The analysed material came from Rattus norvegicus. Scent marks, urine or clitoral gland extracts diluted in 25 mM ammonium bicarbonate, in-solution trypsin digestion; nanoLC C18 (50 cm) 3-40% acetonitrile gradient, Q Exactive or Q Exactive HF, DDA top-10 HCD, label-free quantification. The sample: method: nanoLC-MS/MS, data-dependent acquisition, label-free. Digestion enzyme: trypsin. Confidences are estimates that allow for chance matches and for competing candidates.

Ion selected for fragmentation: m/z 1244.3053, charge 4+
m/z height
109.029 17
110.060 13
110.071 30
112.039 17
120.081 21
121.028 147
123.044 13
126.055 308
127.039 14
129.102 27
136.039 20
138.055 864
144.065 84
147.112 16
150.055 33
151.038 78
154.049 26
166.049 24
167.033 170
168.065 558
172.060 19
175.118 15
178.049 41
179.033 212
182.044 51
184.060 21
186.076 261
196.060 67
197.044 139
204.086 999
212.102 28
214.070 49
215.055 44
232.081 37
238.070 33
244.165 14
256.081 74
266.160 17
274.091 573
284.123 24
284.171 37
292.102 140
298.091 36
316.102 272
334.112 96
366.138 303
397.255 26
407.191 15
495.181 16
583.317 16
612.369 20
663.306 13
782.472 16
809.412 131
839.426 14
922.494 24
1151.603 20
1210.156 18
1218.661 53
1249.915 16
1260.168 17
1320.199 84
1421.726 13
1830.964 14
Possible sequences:
1. KQILEGLEFNLTQIPEADIHK, glycosylated (about 2538 Da of glycan, composition uncertain) (confidence 0.90)
Neutral mass: 4973.192 Da
Fragment annotation: 110.071 = immonium H | 120.081 = b2-18^2 | 129.102 = y1-18 | 138.055 = HexNAc fragment oxonium | 144.065 = HexNAc fragment oxonium | 147.112 = y1 | 168.065 = HexNAc-2H2O oxonium | 186.076 = HexNAc-H2O oxonium | 204.086 = HexNAc oxonium | 266.160 = y2-18 | 274.091 = NeuAc-H2O oxonium | 284.171 = y2 | 292.102 = NeuAc oxonium | 366.138 = HexHexNAc oxonium | 397.255 = y3 | 583.317 = y5 | 612.369 = b5 | 663.306 = PEADIH internal | 782.472 = b7 | 809.412 = y7 | 922.494 = y8 | 1151.603 = y10 | 1218.661 = Y0^2 | 1320.199 = Y1^2 | 1421.726 = Y2^2